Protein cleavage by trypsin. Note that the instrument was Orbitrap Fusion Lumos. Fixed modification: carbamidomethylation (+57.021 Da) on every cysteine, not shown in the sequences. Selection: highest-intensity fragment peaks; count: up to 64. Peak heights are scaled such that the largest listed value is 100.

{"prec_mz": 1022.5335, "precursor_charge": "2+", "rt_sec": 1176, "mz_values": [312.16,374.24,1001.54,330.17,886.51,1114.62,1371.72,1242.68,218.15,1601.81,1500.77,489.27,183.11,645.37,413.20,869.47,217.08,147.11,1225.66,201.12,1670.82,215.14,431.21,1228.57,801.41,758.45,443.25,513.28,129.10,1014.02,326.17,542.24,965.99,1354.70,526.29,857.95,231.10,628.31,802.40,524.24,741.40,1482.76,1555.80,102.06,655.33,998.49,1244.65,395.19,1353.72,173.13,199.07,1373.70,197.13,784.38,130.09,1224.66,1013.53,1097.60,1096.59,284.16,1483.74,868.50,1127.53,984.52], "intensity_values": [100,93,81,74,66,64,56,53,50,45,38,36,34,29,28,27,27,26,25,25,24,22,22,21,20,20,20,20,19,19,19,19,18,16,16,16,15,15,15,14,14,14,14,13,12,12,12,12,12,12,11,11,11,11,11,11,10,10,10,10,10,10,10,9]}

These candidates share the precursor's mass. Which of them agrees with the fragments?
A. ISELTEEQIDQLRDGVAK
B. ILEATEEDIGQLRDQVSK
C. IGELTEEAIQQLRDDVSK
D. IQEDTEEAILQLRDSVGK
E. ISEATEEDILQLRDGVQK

A fits best.

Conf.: 0.99
Peak identities: 312.16 -> b3-H2O, 374.24 -> y4, 1001.54 -> y9, 330.17 -> b3, 886.51 -> y8, 1114.62 -> y10, 1371.72 -> y12, 1242.68 -> y11, 218.15 -> y2, 1601.81 -> y14, 1500.77 -> y13, 489.27 -> y5, 183.11 -> b2-H2O, 645.37 -> y6, 217.08 -> int. SE, 147.11 -> y1, 1225.66 -> y11-NH3, 201.12 -> b2, 1670.82 -> b14, 215.14 -> int. LT, 431.21 -> int. SELT, 801.41 -> y14++, 758.45 -> y7, 443.25 -> b4, 513.28 -> int. DQLR, 129.10 -> y1-H2O, 1014.02 -> p-NH3++, 965.99 -> y17++, 1354.70 -> y12-NH3, 526.29 -> b5-H2O, 857.95 -> y15++, 231.10 -> int. TE, 1482.76 -> y13-H2O, 1555.80 -> b13, 102.06 -> imm(E), 655.33 -> b6-H2O, 1353.72 -> y12-H2O, 173.13 -> a2, 199.07 -> int. SE-H2O, 197.13 -> int. LT-H2O, 130.09 -> y1-NH3, 1224.66 -> y11-H2O, 1013.53 -> p-H2O++, 1097.60 -> y10-NH3, 1483.74 -> y13-NH3, 868.50 -> y8-H2O, 984.52 -> y9-NH3